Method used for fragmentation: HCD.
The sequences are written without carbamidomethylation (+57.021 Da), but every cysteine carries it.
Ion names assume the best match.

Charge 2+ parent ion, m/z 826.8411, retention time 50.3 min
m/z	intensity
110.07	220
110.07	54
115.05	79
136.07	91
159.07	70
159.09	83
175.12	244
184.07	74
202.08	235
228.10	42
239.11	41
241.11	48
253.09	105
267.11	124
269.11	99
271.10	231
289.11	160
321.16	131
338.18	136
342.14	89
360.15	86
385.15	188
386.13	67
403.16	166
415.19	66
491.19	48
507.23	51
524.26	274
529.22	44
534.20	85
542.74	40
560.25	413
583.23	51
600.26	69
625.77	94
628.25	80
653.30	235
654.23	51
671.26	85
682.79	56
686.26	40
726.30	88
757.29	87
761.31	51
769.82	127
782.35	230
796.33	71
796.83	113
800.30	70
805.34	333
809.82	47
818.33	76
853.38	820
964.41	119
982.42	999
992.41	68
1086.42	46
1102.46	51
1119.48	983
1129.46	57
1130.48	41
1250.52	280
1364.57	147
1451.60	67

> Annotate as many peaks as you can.
| m/z | ion |
|---|---|
| 175.12 | y1 +R |
| 338.18 | y2 +Y |
| 524.26 | y3 +W |
| 653.30 | y4 +E |
| 782.35 | y5 +E |
| 853.38 | y6 +A |
| 982.42 | y7 +E |
| 1119.48 | y8 +H |
| 560.25 | y8^2 |
| 1250.52 | y9 +M |
| 625.77 | y9^2 |
| 1364.57 | y10 +N |
| 682.79 | y10^2 |
| 1451.60 | y11 +S |
| 726.30 | y11^2 |
| 769.82 | y12^2 +S |
| 115.05 | b1 +[Carbamyl]-A |
| 202.08 | b2 +S |
| 289.11 | b3 +S |
| 403.16 | b4 +N |
| 534.20 | b5 +M |
| 671.26 | b6 +H |
| 800.30 | b7 +E |
| 321.16 | y2-NH3 |
| 507.23 | y3-NH3 |
| 964.41 | y7-H2O |
| 1102.46 | y8-NH3 |
| 761.31 | y12-NH3^2 |
| 184.07 | b2-H2O |
| 271.10 | b3-H2O |
| 385.15 | b4-H2O |
| 386.13 | b4-NH3 |
| 654.23 | b6-NH3 |
| 818.33 | p-NH3^2 |
| 239.11 | internal HE-CO |
| 241.11 | internal MH-CO |
| 267.11 | internal HE |
| 269.11 | internal MH |
| 110.07 | imm. H |
| 136.07 | imm. Y |
| 159.09 | imm. W |

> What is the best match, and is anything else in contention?
[Carbamyl]-ASSNMHEAEEWYR (confident, 99%)

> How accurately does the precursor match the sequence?
The calculated m/z comes out at 826.8415, for an error of -0.5 ppm.

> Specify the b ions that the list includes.
b1, b2, b3, b4, b5, b6 and b7.

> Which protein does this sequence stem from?
Glial fibrillary acidic protein (GFAP, P14136), residues 246 to 258.

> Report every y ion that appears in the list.
y1, y2, y3, y4, y5, y6, y7, y8, y9, y10, y11 and y12.